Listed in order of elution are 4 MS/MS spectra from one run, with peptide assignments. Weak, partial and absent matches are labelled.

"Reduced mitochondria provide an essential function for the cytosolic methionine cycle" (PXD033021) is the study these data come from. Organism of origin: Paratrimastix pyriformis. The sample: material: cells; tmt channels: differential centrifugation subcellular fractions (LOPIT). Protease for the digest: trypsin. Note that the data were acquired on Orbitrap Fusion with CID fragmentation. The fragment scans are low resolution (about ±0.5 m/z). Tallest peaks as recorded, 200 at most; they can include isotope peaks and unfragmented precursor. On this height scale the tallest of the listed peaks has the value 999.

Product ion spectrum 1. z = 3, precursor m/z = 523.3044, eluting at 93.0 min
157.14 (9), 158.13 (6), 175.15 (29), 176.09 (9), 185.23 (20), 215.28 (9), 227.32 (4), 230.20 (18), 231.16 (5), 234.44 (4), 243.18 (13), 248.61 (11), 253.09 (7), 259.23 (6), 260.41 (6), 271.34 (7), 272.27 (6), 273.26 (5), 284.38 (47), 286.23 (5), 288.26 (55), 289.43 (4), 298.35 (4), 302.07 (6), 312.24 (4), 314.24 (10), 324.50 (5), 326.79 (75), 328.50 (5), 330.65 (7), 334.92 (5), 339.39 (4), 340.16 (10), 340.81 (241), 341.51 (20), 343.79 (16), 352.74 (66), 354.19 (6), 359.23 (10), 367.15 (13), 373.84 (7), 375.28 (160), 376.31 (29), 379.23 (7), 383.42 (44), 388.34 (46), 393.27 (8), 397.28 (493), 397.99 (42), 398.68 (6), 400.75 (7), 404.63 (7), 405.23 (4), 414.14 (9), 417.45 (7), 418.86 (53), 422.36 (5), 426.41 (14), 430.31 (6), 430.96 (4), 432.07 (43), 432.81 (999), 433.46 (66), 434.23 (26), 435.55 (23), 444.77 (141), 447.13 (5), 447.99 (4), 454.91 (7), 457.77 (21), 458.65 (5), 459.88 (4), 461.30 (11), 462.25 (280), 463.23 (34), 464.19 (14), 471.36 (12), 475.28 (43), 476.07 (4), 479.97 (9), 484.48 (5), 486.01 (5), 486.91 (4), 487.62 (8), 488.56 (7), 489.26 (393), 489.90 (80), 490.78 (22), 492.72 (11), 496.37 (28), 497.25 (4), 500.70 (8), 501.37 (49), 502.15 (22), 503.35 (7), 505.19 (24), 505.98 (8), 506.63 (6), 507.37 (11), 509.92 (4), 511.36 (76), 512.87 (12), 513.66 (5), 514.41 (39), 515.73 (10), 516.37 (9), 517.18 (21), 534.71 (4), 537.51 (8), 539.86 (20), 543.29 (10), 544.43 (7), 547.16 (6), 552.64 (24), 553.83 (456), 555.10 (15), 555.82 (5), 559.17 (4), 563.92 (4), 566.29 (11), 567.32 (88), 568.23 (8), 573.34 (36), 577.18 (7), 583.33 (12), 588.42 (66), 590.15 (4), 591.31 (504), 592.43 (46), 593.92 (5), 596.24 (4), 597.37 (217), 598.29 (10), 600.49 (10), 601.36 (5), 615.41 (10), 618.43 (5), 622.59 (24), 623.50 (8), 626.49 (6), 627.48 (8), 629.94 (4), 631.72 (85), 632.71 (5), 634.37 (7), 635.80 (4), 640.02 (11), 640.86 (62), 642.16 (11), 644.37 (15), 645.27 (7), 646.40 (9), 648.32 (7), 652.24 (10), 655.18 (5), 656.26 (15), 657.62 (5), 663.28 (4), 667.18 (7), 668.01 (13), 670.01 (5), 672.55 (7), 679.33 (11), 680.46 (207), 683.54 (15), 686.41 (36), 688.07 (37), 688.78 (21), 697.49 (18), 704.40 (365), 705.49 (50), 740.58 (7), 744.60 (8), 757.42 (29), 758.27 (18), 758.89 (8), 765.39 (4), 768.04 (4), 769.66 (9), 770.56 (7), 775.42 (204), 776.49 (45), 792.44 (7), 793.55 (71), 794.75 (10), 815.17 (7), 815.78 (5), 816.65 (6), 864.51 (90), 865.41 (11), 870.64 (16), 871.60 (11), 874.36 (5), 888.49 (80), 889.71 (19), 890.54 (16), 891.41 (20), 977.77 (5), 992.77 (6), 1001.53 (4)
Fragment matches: 175.15 [y1+], 288.26 [y2+], 340.81 [b4++], 352.74 [y6++], 375.28 [y3+], 376.31 [y3+ isotope], 397.28 [b5++], 432.81 [b6++], 444.77 [y8++], 462.25 [y4+], 463.23 [y4+ isotope], 489.26 [b7++], 496.37 [b2+], 497.25 [b2+ isotope], 501.37 [y9++], 553.83 [b8++], 567.32 [b3+], 568.23 [b3+ isotope], 573.34 [y5-H2O+], 591.31 [y5+], 592.43 [y5+ isotope], 597.37 [b9++], 631.72 [b10-H2O++], 640.86 [b10++], 680.46 [b4+], 686.41 [y6-H2O+], 704.40 [y6+], 705.49 [y6+ isotope], 757.42 [y7-H2O+], 758.27 [y7-H2O+ isotope], 775.42 [y7+], 776.49 [y7+ isotope], 793.55 [b5+], 864.51 [b6+], 865.41 [b6+ isotope], 888.49 [y8+]
Match: [TMT6plex]-HEAILALESSIR
Match confidence: 0.99

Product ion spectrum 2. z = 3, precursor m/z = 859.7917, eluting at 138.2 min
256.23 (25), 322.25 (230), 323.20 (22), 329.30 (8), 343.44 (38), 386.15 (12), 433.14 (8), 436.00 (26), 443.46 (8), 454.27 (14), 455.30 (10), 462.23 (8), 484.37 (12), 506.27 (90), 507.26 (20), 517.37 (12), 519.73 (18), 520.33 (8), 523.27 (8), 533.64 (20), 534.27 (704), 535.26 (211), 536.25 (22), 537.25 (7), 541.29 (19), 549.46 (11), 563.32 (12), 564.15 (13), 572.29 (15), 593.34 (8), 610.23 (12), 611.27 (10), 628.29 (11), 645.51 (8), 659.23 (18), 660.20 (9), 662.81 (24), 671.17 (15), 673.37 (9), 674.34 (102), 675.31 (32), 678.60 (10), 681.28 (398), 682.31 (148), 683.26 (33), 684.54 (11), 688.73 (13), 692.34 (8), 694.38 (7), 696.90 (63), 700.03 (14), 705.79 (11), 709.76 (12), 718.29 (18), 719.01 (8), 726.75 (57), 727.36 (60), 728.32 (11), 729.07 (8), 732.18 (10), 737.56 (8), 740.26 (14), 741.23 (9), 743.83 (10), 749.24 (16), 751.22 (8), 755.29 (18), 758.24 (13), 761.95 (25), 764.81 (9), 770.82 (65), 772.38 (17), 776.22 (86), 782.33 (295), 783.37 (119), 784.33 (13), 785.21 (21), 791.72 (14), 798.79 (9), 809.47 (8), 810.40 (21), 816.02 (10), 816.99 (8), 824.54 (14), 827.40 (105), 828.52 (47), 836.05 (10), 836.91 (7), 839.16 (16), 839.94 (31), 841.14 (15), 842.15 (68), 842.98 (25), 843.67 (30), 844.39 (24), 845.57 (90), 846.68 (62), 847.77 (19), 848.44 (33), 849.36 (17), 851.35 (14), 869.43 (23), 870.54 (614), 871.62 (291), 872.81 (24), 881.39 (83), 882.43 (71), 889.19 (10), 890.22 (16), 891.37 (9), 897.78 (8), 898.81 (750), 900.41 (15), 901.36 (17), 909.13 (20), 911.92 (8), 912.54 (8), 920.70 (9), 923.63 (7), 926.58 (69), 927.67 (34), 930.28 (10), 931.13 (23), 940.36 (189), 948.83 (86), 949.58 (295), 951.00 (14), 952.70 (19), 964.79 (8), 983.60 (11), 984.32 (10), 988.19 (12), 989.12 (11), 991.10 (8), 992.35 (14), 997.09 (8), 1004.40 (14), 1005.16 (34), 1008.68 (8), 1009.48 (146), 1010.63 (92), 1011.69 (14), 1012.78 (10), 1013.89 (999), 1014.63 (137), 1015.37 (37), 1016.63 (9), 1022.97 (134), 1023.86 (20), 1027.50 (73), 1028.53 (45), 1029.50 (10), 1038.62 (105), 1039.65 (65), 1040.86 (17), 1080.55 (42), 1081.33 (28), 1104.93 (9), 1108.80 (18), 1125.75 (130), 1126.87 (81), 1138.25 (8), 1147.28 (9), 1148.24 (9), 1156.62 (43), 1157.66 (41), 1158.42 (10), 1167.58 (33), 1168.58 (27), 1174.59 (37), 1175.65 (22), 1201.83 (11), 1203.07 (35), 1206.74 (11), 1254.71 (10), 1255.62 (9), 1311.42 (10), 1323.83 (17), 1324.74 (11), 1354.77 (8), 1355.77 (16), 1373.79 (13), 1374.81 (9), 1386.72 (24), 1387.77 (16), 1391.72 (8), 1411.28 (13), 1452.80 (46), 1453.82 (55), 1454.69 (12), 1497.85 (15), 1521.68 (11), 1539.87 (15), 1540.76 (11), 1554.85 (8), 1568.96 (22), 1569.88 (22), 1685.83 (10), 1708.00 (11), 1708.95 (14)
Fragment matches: 322.25 [y2+], 506.27 [b2+], 507.26 [b2+ isotope], 534.27 [y4+], 535.26 [y4+ isotope], 674.34 [b4+], 675.31 [b4+ isotope], 681.28 [y5+], 682.31 [y5+ isotope], 696.90 [b12-H2O++], 727.36 [y13++], 782.33 [y6+], 783.37 [y6+ isotope], 839.94 [b15-H2O++], 845.57 [y16-H2O++], 870.54 [b6+], 871.62 [b6+ isotope], 881.39 [y7+], 898.81 [b16++], 948.83 [b17++], 949.58 [b7-H2O+], 1009.48 [y8+], 1013.89 [b18-H2O++], 1022.97 [b18++], 1027.50 [y20-H2O++], 1038.62 [b8+], 1039.65 [b8+ isotope], 1080.55 [y9+], 1125.75 [b9+], 1126.87 [b9+ isotope], 1167.58 [y10+], 1168.58 [y10+ isotope], 1452.80 [y13+], 1568.96 [b14+], 1569.88 [b14+ isotope]
Match: [TMT6plex]-IYPAPVPASPTSSAQVTFPDFR
Match confidence: 0.99

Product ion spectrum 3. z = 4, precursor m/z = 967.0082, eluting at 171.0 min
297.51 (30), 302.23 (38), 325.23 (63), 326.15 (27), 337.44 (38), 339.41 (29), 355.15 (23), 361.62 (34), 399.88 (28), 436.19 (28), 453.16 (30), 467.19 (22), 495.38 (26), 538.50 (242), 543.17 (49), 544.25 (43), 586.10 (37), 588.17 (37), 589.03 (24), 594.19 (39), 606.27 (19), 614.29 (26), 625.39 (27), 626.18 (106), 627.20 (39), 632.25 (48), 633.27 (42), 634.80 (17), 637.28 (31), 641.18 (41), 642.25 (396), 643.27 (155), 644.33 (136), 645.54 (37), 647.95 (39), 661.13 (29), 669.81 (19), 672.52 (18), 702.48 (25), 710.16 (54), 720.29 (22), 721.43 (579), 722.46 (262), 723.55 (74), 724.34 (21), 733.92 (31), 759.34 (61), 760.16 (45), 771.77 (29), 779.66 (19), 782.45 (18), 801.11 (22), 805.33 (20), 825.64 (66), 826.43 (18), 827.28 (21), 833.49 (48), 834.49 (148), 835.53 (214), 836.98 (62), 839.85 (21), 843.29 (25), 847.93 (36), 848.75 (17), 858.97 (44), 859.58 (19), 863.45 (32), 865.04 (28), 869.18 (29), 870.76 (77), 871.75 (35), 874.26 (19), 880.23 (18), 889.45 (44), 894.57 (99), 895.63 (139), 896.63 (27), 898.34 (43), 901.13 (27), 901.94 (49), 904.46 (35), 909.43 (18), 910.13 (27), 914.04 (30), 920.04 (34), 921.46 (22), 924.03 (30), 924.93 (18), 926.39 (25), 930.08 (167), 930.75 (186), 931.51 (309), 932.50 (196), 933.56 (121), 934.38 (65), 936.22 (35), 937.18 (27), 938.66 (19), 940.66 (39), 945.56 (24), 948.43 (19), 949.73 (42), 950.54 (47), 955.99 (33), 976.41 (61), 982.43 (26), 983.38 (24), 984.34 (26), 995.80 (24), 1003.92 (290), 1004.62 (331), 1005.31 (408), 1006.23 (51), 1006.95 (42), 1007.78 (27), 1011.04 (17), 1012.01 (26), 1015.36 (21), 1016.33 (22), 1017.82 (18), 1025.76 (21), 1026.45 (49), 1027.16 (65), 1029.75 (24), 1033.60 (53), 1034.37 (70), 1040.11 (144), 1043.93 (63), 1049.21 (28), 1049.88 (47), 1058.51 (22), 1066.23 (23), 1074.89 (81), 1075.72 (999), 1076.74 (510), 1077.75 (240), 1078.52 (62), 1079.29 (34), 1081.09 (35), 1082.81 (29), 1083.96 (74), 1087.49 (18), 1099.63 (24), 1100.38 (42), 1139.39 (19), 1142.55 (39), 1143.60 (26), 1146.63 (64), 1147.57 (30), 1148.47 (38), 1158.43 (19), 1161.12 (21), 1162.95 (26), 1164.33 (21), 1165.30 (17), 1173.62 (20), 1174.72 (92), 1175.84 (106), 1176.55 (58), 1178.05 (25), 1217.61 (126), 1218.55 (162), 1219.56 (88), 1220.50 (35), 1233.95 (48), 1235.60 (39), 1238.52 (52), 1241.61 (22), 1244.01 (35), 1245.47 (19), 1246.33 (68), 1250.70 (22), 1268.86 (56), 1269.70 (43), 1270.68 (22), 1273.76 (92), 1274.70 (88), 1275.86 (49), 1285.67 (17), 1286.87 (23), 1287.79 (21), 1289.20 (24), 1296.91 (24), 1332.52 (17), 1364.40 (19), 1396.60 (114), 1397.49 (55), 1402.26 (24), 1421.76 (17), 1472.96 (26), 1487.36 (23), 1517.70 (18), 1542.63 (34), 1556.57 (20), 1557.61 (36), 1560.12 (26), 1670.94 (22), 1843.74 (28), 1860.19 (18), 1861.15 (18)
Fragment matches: 538.50 [y8++], 543.17 [b4+], 642.25 [b5+], 643.27 [b5+ isotope], 721.43 [y4+], 722.46 [y4+ isotope], 834.49 [y5+], 894.57 [b16++], 921.46 [y6+], 930.08 [b17++], 1003.92 [y19++], 1040.11 [y20++], 1074.89 [y21++], 1075.72 [y8+], 1076.74 [y8+ isotope], 1142.55 [b10+], 1143.60 [b10+ isotope], 1174.72 [y9+], 1273.76 [y10+], 1274.70 [y10+ isotope]
Match: [Acetyl]-M[Oxidation]QPQVPQFGAM[Oxidation]PQMAAAPVAAPVAGAVVPGSLPTFK[TMT6plex]
Match confidence: 0.60
Close rivals: [Acetyl]-M[Oxidation]QPQVPQFGAMPQM[Oxidation]AAAPVAAPVAGAVVPGSLPTFK[TMT6plex] (prob. 0.30)
Same sequence; the site is what is uncertain.

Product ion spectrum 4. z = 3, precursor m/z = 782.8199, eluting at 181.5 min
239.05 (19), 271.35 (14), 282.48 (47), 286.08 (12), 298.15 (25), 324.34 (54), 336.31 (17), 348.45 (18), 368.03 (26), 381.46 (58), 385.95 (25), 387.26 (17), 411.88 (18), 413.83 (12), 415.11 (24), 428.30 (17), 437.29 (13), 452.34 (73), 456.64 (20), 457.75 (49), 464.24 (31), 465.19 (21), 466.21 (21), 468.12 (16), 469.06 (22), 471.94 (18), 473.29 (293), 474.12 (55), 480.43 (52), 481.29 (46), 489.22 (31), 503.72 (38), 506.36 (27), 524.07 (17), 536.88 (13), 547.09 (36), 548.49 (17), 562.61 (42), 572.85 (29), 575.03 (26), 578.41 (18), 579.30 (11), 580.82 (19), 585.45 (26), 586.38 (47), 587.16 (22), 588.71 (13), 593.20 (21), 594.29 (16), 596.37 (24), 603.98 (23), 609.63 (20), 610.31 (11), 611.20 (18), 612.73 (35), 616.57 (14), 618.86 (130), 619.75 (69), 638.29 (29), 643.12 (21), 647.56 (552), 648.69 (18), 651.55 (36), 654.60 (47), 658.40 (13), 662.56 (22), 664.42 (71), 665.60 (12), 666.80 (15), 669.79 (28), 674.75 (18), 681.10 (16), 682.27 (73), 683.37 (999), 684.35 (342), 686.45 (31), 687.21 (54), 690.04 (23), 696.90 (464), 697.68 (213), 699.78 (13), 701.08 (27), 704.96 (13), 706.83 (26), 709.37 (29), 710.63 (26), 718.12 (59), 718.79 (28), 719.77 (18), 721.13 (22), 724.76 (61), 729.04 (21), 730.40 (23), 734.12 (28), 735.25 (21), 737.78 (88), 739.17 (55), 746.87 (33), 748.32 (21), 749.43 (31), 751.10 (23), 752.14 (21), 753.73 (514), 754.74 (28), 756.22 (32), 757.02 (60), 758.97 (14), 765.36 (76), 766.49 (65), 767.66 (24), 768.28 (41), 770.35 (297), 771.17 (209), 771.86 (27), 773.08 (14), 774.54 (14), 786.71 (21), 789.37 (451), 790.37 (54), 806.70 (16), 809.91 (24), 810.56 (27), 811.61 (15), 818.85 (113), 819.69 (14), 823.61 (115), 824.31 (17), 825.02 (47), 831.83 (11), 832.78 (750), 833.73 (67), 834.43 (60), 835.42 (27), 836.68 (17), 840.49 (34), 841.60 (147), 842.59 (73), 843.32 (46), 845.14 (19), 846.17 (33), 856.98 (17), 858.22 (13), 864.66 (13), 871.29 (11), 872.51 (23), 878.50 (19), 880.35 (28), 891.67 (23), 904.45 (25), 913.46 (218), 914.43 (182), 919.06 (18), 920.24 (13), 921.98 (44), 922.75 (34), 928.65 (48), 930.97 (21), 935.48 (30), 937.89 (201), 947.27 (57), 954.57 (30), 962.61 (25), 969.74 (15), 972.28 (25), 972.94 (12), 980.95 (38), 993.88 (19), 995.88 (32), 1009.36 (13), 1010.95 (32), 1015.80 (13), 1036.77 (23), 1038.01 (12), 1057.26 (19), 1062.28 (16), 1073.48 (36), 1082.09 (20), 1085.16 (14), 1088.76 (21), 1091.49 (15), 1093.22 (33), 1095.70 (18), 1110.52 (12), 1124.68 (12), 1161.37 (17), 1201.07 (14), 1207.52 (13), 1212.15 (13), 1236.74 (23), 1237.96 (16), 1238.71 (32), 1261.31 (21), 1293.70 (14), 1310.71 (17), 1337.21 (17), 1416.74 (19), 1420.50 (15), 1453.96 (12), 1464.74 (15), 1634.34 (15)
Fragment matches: 473.29 [y2+], 474.12 [y2+ isotope], 586.38 [y3+], 618.86 [b9++], 647.56 [b10++], 683.37 [y4+], 684.35 [y4+ isotope], 696.90 [b11++], 753.73 [b12++], 770.35 [y5+], 789.37 [b13++], 823.61 [b14-H2O++ or y6-H2O+], 832.78 [b14++], 841.60 [y6+], 913.46 [b6+], 937.89 [b16++], 954.57 [y7+], 1236.74 [b9+]
Match: [TMT6plex]-EEQLLAPLLGVLASPLPK[TMT6plex]
Match confidence: 0.99